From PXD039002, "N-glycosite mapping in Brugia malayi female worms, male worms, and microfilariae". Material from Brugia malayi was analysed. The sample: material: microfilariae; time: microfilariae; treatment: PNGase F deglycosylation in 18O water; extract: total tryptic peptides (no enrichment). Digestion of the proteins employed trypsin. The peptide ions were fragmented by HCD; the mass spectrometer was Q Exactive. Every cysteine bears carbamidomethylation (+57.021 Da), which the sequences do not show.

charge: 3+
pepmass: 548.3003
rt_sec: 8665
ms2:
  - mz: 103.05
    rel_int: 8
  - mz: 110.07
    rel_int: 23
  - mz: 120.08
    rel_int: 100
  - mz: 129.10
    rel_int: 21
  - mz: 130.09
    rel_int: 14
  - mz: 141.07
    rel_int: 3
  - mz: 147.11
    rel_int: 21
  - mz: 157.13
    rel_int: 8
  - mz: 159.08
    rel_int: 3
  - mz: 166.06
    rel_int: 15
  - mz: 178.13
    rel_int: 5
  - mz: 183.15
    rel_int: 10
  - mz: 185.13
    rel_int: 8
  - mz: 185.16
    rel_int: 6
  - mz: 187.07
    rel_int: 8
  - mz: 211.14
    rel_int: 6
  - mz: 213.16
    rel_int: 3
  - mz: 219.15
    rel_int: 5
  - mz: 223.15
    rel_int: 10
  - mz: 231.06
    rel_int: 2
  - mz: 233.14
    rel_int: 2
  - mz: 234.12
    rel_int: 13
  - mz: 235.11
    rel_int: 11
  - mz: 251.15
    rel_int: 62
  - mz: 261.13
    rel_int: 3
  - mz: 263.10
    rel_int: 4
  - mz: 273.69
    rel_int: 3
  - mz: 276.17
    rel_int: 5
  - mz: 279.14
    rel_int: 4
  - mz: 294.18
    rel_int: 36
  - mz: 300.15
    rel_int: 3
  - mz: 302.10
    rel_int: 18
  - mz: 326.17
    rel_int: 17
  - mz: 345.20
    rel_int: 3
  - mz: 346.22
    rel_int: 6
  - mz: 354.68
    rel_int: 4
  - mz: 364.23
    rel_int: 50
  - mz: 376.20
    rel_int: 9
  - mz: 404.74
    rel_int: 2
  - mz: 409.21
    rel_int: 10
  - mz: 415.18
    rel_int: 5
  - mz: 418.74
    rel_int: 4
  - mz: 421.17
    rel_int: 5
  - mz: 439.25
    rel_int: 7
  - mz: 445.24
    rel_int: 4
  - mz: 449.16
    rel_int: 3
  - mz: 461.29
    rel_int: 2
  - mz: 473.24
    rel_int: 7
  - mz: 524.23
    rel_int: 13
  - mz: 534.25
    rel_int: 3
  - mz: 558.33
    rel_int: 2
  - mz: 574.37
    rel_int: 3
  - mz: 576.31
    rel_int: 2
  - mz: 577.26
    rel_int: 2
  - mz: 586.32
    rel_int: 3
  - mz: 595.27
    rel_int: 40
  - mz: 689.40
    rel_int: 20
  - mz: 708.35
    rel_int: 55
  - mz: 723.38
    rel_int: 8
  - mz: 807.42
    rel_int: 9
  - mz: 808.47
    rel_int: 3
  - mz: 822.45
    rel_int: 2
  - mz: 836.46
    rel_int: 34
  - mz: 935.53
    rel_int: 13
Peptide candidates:
  IHLPIDFVIADDFK, very strong
Mods: none | Formula: C79H119N17O21 | Calculated mass: 1641.8766 Da | Precursor mass error: +1.5 ppm | Matched intensity: 88% | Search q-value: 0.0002 | Observed mass: 1641.879 Da | Order not shown by the fragments: I1-H2
Fragment ions: H immonium (110.07) | F immonium (120.08) | y1-18 (129.10) | y1-17 (130.09) | y1 (147.11) | int(IA-28) (157.13) | int(AD-28) (159.08) | int(LP-28) (183.15) | int(IA) (185.13) | int(VI-28) (185.16) | int(AD) (187.07) | int(LP) (211.14) | int(VI) (213.16) | a2 (223.15) | int(DD) (231.06) | b2-18 (233.14) | int(DF-28) (235.11) | b2 (251.15) | int(DF) (263.10) | y2-18 (276.17) | y2 (294.18) | int(IAD) (300.15) | int(ADD) (302.10) | int(PID) (326.17) | b6(2+) (345.20) | b3-18 (346.22) | y6(2+) (354.68) | b3 (364.23) | y3 (409.21) | int(IADD) (415.18) | b7(2+) (418.74) | int(LPID) (439.25) | int(ADDF) (449.16) | b4 (461.29) | int(PIDF) (473.24) | y4 (524.23) | b5 (574.37) | y5-18 (577.26) | y5 (595.27) | b6 (689.40) | y6 (708.35) | y7 (807.42) | a7 (808.47) | b7 (836.46) | b8 (935.53)